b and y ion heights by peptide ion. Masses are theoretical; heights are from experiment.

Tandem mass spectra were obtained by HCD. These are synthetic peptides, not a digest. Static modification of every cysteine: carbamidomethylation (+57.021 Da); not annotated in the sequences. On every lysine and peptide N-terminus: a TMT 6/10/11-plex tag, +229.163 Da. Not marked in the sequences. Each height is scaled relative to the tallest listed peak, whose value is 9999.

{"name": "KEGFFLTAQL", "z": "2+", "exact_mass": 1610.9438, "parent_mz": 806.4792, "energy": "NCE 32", "mz_array": [132.1019, 260.1605, 331.1976, 432.2453, 534.3181, 587.4281, 590.8602, 641.3840, 676.9026, 716.4707, 740.9318, 773.4922, 920.5605, 1067.6290, 1180.7130, 1281.7607, 1352.7979], "intensity_array": [200, 1300, 400, 200, 6201, 700, 7900, 9999, 7099, 500, 6298, 300, 900, 1300, 1300, 800, 600], "ion": ["y1", "y2", "y3", "y4", "b5^2+", "b1", "b6^2+", "b7^2+", "b8^2+", "b2", "b9^2+", "b3", "b4", "b5", "b6", "b7", "b8"]}

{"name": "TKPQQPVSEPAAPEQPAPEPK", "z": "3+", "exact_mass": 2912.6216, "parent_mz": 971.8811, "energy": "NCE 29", "mz_array": [237.1679, 331.2179, 344.7415, 350.2156, 376.2757, 385.7341, 434.2605, 457.2972, 473.3285, 498.2898, 521.3265, 569.8528, 602.3711, 611.3375, 619.3871, 646.8560, 662.9031, 688.4758, 699.4238, 727.4244, 730.9009, 770.4610, 775.9507, 811.4693, 846.9879, 867.5137, 913.5871, 936.9988, 960.0356, 995.5723, 1024.0648, 1041.6458, 1108.1097, 1124.6149, 1138.6985, 1221.6677, 1237.7668, 1292.7048, 1324.7990, 1363.7419, 1453.8416, 1460.7947, 1589.8373, 1621.9314, 1676.8693, 1692.9685, 1872.9905, 1919.0638], "intensity_array": [100, 200, 200, 1400, 400, 200, 800, 400, 9701, 300, 3300, 600, 300, 1600, 3401, 700, 1999, 2300, 8798, 7099, 900, 1400, 1700, 4599, 5800, 9999, 900, 100, 800, 400, 1100, 3200, 200, 400, 100, 4899, 1200, 600, 800, 300, 3401, 1300, 100, 1100, 300, 2700, 100, 200], "ion": ["y2^2+", "b1", "b2^2+", "y4^2+", "y1", "y5^2+", "y6^2+", "b4^2+", "y2", "y7^2+", "b5^2+", "b6^2+", "y3", "y9^2+", "b7^2+", "y10^2+", "b8^2+", "b2", "y4", "b9^2+", "y12^2+", "y5", "b10^2+", "b11^2+", "b12^2+", "y6", "b4", "y16^2+", "b14^2+", "y7", "b15^2+", "b5", "b17^2+", "y8", "b6", "y9", "b7", "y10", "b8", "y11", "b9", "y12", "y13", "b11", "y14", "b12", "y16", "b14"]}

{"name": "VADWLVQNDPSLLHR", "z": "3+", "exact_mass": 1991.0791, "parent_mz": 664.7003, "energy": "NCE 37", "mz_array": [175.1190, 312.1779, 329.2386, 361.7190, 400.2757, 425.2619, 515.3027, 538.3460, 625.3780, 701.3820, 722.4308, 814.4661, 832.4312, 837.4577, 913.5345, 951.5007, 1041.5930, 1079.5592, 1155.6360, 1178.6277, 1270.6630], "intensity_array": [1700, 900, 600, 1200, 500, 900, 6201, 800, 1200, 8197, 9999, 7099, 200, 700, 1899, 1600, 300, 1600, 200, 600, 200], "ion": ["y1", "y2", "b1", "y6^2+", "b2", "y3", "b3", "y4", "y5", "b4", "y6", "b5", "y14^2+", "y7", "b6", "y8", "b7", "y9", "b8", "y10", "b9"]}

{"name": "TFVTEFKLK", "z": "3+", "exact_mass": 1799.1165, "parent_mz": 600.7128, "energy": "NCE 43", "mz_array": [331.2179, 376.2757, 423.8125, 478.2863, 489.3598, 497.3467, 561.8680, 577.3547, 612.3918, 656.3893, 661.9260, 678.4024, 712.9313, 735.4603, 807.4450, 954.5134, 993.6861, 1122.7288, 1223.7764], "intensity_array": [4699, 9999, 500, 4099, 3899, 1800, 500, 2900, 2099, 1100, 1000, 1300, 400, 1700, 1999, 800, 600, 200, 700], "ion": ["b1", "y1", "y3^2+", "b2", "y2", "y4^2+", "y5^2+", "b3", "y6^2+", "b7^2+", "y7^2+", "b4", "b8^2+", "y8^2+", "b5", "b6", "y4", "y5", "y6"]}